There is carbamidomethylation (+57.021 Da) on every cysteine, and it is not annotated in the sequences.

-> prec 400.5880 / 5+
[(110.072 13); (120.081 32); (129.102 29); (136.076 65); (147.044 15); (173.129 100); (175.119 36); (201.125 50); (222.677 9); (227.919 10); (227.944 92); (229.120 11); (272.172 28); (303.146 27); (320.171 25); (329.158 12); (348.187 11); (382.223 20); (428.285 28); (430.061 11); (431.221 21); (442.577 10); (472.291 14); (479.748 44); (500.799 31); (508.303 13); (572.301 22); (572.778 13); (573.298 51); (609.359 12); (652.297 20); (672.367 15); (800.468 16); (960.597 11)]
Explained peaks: H immonium 110.07, Y immonium 136.08, y(1) 175.12, y(2) 272.17, b(2)-NH3 303.15, b(2) 320.17, y(7)(2+) 431.22, y(4) 472.29, y(8)(2+) 479.75, y(10)(2+) 572.78, y(5) 609.36
Interpretation: YRYQDEDAPHDHSLPR [99%]
PTMs: none; Intensity explained: 33%; Cleavages seen: 8 of 15; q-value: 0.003; Taxon: Heterocephalus glaber; Precursor neutral mass: 1997.904 Da
Probably mixed in: TVTVKVPQKNS (3+, m/z 400.90): b(2) 201.13, y(3) 348.19, y(5) 573.30, y(6) 672.37, y(7) 800.47

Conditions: The study covers Mus musculus and Heterocephalus glaber. Sample conditions: extract: in-gel tryptic digest. The peptides result from digestion with trypsin. Fragmentation was carried out by HCD, with Orbitrap Exploris 480 as the instrument.